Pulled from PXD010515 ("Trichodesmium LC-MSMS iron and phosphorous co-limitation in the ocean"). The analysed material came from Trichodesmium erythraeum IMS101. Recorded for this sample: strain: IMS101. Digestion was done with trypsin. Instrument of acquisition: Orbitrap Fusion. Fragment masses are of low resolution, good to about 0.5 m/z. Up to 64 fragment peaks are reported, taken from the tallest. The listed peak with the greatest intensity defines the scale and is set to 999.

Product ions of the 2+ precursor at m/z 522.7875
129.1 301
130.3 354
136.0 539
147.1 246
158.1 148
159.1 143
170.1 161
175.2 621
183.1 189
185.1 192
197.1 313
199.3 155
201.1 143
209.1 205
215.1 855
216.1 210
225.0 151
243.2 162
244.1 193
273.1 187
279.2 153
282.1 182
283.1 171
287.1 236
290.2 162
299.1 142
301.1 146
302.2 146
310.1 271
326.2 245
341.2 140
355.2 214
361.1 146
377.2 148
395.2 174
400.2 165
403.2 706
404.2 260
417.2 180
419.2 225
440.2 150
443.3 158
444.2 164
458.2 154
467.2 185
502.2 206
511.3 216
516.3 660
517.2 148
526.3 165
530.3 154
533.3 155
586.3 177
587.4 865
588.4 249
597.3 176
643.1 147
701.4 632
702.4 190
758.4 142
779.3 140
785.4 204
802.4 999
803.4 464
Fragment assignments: y1 +R = 175.2; y2 +D = 290.2; y3 +L = 403.2; y4 +L = 516.3; y5 +A = 587.4; y6 +N = 701.4; y7 +T = 802.4; b2 +EI = 243.2; b4 +TN = 458.2; y1-NH3 = 158.1; y2-NH3 = 273.1; y7-NH3 = 785.4; b3-H2O = 326.2; b4-H2O = 440.2; b5-H2O = 511.3; a2 = 215.1; y3 13C = 404.2; y4 13C = 517.2; y5 13C = 588.4; y6 13C = 702.4; y7 13C = 803.4
Plausible peptides:
* EITNALLDR, secure
Chemical formula: C44H77N13O16 | Explained intensity: 50% | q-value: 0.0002 | Residues the ladder does not order: E1-I2